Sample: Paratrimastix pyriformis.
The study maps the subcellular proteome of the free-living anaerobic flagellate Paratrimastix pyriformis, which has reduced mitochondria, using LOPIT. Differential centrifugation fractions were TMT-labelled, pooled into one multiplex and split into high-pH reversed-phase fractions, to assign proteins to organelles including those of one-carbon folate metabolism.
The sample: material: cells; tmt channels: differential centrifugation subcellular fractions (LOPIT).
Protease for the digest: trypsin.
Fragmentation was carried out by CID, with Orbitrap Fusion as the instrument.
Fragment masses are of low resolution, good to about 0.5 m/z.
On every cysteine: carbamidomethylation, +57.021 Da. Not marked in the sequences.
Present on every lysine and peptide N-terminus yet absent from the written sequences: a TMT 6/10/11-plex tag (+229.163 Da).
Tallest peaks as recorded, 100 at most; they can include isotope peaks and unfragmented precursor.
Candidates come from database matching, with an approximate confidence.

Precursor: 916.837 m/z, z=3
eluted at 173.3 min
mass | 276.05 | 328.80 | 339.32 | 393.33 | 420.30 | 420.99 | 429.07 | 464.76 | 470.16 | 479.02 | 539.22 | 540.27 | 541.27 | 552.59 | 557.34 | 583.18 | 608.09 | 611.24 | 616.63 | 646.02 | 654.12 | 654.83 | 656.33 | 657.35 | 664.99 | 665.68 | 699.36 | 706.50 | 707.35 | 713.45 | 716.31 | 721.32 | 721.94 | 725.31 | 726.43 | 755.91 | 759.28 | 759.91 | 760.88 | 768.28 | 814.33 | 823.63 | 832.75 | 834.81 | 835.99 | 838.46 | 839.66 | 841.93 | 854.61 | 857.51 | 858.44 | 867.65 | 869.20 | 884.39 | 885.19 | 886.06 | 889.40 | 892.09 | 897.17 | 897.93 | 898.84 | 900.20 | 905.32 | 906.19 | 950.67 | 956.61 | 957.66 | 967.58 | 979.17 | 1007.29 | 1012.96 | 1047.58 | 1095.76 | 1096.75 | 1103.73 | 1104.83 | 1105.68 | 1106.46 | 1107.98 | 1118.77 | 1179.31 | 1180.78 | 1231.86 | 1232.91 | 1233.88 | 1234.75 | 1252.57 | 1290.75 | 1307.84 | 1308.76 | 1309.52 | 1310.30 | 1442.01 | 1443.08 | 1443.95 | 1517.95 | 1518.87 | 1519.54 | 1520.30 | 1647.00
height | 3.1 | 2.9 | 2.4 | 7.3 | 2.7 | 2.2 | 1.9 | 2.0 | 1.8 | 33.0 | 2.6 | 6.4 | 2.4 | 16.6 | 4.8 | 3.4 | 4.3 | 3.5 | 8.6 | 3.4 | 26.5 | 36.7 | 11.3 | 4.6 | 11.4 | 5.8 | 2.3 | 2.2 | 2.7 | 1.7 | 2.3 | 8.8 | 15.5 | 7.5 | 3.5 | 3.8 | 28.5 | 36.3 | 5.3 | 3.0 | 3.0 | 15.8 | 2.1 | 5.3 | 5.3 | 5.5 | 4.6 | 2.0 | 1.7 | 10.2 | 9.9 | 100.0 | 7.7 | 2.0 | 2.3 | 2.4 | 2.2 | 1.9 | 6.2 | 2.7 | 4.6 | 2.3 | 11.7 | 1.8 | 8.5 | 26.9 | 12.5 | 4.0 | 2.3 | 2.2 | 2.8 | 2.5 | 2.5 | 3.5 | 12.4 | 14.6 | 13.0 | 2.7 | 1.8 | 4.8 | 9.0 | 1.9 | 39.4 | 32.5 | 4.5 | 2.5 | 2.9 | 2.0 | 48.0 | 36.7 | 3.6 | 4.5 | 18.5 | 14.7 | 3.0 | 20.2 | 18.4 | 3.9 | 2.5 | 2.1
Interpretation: TLLVSNVFQPIPDQELNAFFAR
Est. probability: 0.99
Mods: only the fixed ones
Monoisotopic mass: 2747.4849 Da
Cleavages seen: 11 of 21
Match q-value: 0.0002
From protein: Meiosis protein mei2 (PAPYR_10894, A0ABQ8U8T1)
Neutral mass: 2747.489 Da
Ion assignments:
393.33: y3
540.27: y4
838.46: y7
967.58: y8
1095.76: y9
1307.84: y11
1517.95: y13
759.28: y13++
823.63: y14++
897.17: y15++
857.51: b6
479.02: b7++
1103.73: b8
552.59: b8++
1231.86: b9
616.63: b9++
664.99: b10++
1442.01: b11
721.32: b11++
950.67: y8-NH3
541.27: y4 M+1
1232.91: b9 M+1
1308.76: y11 M+1
1443.08: b11 M+1
1518.87: y13 M+1